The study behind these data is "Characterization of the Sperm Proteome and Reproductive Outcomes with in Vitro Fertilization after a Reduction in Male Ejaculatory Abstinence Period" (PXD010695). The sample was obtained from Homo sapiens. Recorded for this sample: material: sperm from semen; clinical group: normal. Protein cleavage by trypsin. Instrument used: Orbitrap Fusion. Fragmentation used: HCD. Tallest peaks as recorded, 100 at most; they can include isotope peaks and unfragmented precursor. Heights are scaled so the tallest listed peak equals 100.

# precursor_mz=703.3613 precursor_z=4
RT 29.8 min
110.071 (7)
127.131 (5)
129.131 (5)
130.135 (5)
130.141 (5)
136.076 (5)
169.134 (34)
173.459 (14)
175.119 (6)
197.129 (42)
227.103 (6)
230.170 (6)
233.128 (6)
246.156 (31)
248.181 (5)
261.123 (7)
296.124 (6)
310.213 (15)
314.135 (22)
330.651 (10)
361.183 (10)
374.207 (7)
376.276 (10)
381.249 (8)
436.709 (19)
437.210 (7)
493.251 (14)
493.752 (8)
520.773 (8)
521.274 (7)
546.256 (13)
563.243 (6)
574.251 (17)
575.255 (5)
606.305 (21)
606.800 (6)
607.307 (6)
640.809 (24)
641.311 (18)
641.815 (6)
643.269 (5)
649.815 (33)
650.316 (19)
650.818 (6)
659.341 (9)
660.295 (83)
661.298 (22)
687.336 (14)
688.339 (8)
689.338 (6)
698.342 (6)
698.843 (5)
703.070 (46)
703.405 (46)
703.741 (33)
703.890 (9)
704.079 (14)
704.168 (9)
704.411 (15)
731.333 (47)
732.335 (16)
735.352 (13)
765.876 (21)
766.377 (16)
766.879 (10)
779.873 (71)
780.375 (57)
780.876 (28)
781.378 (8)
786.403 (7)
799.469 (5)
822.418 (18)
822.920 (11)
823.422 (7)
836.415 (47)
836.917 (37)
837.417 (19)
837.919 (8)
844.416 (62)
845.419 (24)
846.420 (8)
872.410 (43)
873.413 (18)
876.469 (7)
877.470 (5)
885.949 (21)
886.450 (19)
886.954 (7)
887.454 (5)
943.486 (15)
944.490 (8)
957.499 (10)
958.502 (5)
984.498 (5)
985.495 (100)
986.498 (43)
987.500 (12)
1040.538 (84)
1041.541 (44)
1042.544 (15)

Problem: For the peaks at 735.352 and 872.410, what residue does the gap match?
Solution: It works out to 137.058, which fits histidine (H) (residue mass 137.059).

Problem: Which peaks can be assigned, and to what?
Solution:
110.071,immonium H
127.131,reporter ion
129.131,reporter ion
130.135,reporter ion
130.141,reporter ion
136.076,immonium Y
169.134,internal VP-CO
175.119,y1
197.129,internal VP
227.103,internal PE
230.170,cleaved tag
233.128,internal PY-CO
246.156,y2
261.123,internal PY
296.124,internal PES-H2O
310.213,internal LVP
314.135,internal PES
330.651,y6^2
361.183,y3
374.207,internal PYL
381.249,internal PVIA
436.709,b5^2
437.210,b5^2 iso1
493.251,b6^2
493.752,b6^2 iso1
520.773,y10^2
521.274,y10^2 iso1
563.243,y5
574.251,internal PESPY
575.255,internal PESPY iso1
606.305,b3
607.307,b3 iso1
640.809,b9-H2O^2
641.311,b9-H2O^2 iso1
641.815,b9-H2O^2 iso2
643.269,y6-NH3
649.815,b9^2
650.316,b9^2 iso1
650.818,b9^2 iso2
660.295,y6
661.298,y6 iso1
687.336,internal PESPYL
688.339,internal PESPYL iso1
689.338,internal PESPYL iso2
698.342,b10^2
698.843,b10^2 iso1
731.333,y7
732.335,y7 iso1
735.352,b4
779.873,b11^2
780.375,b11^2 iso1
780.876,b11^2 iso2
781.378,b11^2 iso3
836.415,b12^2
836.917,b12^2 iso1
837.417,b12^2 iso2
837.919,b12^2 iso3
844.416,y8
845.419,y8 iso1
846.420,y8 iso2
872.410,b5
873.413,b5 iso1
885.949,b13^2
886.450,b13^2 iso1
886.954,b13^2 iso2
887.454,b13^2 iso3
943.486,y9
944.490,y9 iso1
957.499,a6
958.502,a6 iso1
985.495,b6
986.498,b6 iso1
987.500,b6 iso2
1040.538,y10
1041.541,y10 iso1
1042.544,y10 iso2

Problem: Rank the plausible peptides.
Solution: [TMT6plex]-FNDEHIPESPYLVPVIAPSDDAR
Posterior probability: 0.99
Other candidates: none close

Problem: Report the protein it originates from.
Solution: Filamin-B (FLNB, O75369), residues 2266 to 2288.